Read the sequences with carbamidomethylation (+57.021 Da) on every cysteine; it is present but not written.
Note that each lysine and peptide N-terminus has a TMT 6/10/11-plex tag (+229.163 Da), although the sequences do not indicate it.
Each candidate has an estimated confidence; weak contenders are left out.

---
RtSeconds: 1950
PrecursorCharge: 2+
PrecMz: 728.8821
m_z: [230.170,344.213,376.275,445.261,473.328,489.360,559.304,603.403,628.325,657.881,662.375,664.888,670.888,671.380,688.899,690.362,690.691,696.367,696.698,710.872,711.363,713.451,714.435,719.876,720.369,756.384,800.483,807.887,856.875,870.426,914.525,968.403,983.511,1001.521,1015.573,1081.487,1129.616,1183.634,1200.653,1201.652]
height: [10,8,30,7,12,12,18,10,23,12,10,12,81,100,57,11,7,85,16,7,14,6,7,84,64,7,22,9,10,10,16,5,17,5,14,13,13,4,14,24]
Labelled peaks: 719.876 [precursor-H2O²⁺], 720.369 [precursor-NH3²⁺], 376.275 [y1], 628.325 [b4-H3PO4], 800.483 [y5-H3PO4], 559.304 [b3], 983.511 [b7-H3PO4], 914.525 [y6-H3PO4], 1015.573 [y7-H3PO4], 1081.487 [b7], 489.360 [y2], 603.403 [y3], 870.426 [b6-H3PO4], 230.170 [intact tag], 344.213 [b1], 445.261 [b2], 714.435 [y4-NH3], 756.384 [b5-H3PO4], 713.451 [y4-H2O], 968.403 [b6]
Suggested sequence: NTNS[Phospho]QNIK
Confidence in the match: 99%
Mods: phosphorylation on S4
Intensity explained: 43%
Backbone bonds with an ion: 6 of 7
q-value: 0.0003
Protein's organism: Plasmodium falciparum

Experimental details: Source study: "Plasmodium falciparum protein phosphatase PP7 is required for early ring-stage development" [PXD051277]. Sample source (organism): Plasmodium falciparum 3D7. Experimental condition: strain: 3D7 DiCre PP7-HA:loxP; material: schizonts (saponin-lysed parasite pellet); medium: RPMI 1640 with Albumax II in human erythrocytes; extract: SMOAC phosphopeptide enrichment, basic reversed-phase fractionation; tmt channels: vehicle (DMSO) vs rapamycin-induced PP7 disruption, 5 each; fraction: fraction 4. Digestion of the proteins employed trypsin. Instrument: Orbitrap Eclipse (fragmentation by CID).